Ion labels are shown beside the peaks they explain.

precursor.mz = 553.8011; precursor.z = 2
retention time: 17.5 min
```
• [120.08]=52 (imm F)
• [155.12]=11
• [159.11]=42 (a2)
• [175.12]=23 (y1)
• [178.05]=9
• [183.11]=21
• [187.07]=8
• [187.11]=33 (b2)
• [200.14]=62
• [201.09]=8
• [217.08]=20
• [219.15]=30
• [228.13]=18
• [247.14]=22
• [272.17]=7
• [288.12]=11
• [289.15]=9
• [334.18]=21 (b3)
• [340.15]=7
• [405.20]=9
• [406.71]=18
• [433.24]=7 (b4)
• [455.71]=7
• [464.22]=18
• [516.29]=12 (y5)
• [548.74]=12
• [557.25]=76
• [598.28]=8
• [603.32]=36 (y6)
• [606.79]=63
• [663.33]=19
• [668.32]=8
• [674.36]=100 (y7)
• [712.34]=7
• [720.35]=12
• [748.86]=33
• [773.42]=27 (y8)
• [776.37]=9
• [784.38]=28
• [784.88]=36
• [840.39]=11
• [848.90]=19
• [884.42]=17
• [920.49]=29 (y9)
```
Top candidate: SVFVASQAAAR [firm, 99%]
Precursor error: -0.3 ppm; Explained intensity: 37%; Backbone bonds with an ion: 6 of 10; Observed mass: 1105.588 Da

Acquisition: Sample conditions: material: biological traces on historical clothing; extract: SDS-PAGE single band, trypsin digest. Cleaved with trypsin. The measurements were made on Orbitrap Astral.